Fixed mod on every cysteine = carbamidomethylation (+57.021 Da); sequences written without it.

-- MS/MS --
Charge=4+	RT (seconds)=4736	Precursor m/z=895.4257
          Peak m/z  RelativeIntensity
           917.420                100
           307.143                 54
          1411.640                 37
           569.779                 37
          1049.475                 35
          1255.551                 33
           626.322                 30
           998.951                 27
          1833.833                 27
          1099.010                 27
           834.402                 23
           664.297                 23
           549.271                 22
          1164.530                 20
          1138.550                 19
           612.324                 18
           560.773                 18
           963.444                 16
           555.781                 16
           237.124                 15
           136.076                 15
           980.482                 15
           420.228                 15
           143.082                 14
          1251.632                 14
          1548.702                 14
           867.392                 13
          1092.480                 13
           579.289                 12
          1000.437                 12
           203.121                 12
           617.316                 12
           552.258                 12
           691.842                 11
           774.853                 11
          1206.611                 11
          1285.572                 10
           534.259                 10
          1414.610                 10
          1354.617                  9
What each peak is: {"917.420": "y16 2+", "307.143": "y2", "1411.640": "y12", "569.779": "b11 2+", "1049.475": "y18 2+", "1255.551": "y10", "626.322": "b12 2+", "998.951": "y17 2+", "1833.833": "y16", "1099.010": "y19 2+", "834.402": "y7", "664.297": "y5", "549.271": "y4", "1164.530": "y20 2+", "1138.550": "b11", "560.773": "b11-H2O 2+", "963.444": "y8", "136.076": "Y immonium", "980.482": "b9", "420.228": "y3", "143.082": "b2", "1251.632": "b12", "1548.702": "y13", "867.392": "b8", "1092.480": "y9", "579.289": "internal PSTHGV", "617.316": "b12-H2O 2+", "691.842": "b13 2+", "774.853": "y13 2+", "534.259": "b10 2+", "1354.617": "y11"}
Possible peptides: {"AAETHKDNLSALMVTYPSTHGVYEEGIDEICK": 0.99}
Modifications: only the fixed ones
Theoretical neutral mass: 3577.6705 Da
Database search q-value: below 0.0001
Measured neutral mass: 3577.674 Da

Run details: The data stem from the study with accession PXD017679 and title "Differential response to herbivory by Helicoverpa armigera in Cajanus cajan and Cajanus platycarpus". In terms of species, the sample is from Cajanus cajan. Sample conditions: material: leaf. The protein sample was treated with trypsin for digestion. The instrument was Q Exactive HF.